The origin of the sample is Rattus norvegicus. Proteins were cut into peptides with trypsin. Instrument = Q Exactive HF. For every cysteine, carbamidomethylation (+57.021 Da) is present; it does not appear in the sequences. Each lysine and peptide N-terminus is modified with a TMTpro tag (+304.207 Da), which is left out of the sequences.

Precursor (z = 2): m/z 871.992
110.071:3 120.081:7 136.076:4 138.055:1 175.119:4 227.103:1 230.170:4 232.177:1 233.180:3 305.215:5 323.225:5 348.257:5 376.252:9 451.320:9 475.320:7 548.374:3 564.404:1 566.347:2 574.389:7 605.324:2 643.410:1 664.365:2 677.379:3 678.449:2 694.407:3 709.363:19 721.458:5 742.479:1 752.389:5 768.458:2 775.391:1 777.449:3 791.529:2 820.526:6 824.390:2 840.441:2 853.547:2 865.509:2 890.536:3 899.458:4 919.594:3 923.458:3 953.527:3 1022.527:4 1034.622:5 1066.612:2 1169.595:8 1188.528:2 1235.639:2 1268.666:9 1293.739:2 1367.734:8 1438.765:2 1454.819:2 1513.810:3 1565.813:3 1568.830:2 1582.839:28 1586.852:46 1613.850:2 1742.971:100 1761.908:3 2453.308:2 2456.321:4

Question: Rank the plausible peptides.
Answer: AVVFVVDSATFQR (high, 99%)

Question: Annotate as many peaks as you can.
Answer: imm. F (120.081), y1 (175.119), cleaved tag (305.215), a1 (348.257), b1 (376.252), b2 (475.320), b3 (574.389), y6 (709.363), b4 (721.458), b5 (820.526), y7 (824.390), b6 (919.594), y8 (923.458), y9 (1022.527), b7 (1034.622), y10 (1169.595), y11 (1268.666), b10 (1293.739), y12 (1367.734), precursor (1742.971)

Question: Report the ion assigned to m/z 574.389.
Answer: mz=574.389; ion=b3; description=the first 3 residues (AVV), charge 1+